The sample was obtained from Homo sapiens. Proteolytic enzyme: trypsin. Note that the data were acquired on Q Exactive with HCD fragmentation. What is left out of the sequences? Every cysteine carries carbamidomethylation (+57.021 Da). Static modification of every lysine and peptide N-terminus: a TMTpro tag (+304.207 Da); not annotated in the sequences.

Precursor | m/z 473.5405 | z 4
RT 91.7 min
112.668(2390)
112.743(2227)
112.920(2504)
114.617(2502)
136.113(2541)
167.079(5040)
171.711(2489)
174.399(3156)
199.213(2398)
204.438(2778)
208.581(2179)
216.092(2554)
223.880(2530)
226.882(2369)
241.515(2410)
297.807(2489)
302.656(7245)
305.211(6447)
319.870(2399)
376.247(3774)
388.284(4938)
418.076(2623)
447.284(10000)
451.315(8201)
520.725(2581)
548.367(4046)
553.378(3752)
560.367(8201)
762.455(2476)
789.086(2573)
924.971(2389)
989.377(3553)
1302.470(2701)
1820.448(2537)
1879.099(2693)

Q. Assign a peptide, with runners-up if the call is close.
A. AALLKAS(ph)PK - 99%

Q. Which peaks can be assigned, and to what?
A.
- b2, 447.28
- y1, 451.32
- b3, 560.37
- tag ion, 305.21
- y2, 548.37
- b1, 376.25
- b5^2, 553.38

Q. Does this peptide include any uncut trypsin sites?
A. The missed-cleavage count is 1, with no cut after K5.

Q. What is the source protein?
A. Large ribosomal subunit protein eL14 (RPL14, P50914), residues 133 to 141.

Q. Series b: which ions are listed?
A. b1, b2, b3 and b5.

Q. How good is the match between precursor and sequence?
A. theoretical_mz=473.5454; error=-10.4 ppm.